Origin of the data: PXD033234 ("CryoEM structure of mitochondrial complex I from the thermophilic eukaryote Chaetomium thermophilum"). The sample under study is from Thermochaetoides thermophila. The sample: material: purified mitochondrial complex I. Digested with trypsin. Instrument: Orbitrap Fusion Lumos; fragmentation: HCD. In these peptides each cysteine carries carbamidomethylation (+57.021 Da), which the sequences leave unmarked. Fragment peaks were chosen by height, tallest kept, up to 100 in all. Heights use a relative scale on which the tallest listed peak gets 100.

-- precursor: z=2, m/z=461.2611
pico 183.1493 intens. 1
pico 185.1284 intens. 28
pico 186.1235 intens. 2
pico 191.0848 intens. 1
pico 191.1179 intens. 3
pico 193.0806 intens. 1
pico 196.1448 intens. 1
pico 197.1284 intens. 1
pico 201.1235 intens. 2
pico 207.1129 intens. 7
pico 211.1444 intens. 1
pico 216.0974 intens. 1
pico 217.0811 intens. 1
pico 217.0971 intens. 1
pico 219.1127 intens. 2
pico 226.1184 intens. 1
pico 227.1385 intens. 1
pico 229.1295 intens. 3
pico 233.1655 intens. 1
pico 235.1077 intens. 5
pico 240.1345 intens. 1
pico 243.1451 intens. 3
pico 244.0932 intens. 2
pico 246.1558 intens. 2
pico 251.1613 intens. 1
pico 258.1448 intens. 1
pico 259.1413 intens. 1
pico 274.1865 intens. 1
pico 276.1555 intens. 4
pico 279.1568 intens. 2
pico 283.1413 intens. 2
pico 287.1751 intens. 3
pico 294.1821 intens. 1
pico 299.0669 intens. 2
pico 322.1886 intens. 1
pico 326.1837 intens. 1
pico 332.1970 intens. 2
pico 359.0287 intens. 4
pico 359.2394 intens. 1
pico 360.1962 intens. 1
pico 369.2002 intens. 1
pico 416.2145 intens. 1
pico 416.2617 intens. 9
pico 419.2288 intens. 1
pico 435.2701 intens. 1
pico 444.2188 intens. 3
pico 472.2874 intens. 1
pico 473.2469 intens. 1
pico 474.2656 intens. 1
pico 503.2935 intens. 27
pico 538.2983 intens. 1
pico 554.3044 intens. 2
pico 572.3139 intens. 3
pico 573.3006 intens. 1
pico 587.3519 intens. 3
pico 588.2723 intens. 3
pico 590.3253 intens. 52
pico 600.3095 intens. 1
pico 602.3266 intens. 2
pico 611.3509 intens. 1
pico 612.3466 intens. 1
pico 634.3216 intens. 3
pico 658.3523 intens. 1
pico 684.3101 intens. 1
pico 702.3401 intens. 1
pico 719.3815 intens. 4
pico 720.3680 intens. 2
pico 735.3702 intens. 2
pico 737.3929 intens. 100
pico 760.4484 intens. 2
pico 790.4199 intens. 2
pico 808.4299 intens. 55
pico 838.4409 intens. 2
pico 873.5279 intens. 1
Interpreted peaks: y2 +AR = 246.1558, y3 +L = 359.2394, y4 +G = 416.2617, y5 +S = 503.2935, y6 +S = 590.3253, y7 +F = 737.3929, y7²⁺ = 369.2002, y8 +A = 808.4299, b2 +IA = 185.1284, b3 +F = 332.1970, b4 +S = 419.2288, y2-NH3 = 229.1295, y5-H2O²⁺ = 243.1451, y6-H2O = 572.3139, y6-NH3 = 573.3006, y7-H2O = 719.3815, y7-NH3 = 720.3680, y7-H2O²⁺ = 360.1962, y8-H2O = 790.4199, b7-H2O = 658.3523, internal AF-CO = 191.1179, internal FS-CO = 207.1129, internal FS-H2O = 217.0971, internal AF = 219.1127, internal FS = 235.1077, internal SGL-H2O = 240.1345, internal SGL = 258.1448
Call: IAFSSGLAR
Match probability: 0.99
Mods: none; Backbone bonds with an ion: 7 of 8; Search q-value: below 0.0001; Source protein: DUF155 domain-containing protein (CTHT_0016290, G0S280); Protein positions: 255-263; Organism: Chaetomium thermophilum; Neutral mass: 920.508 Da; Order taken from the database: A8-R9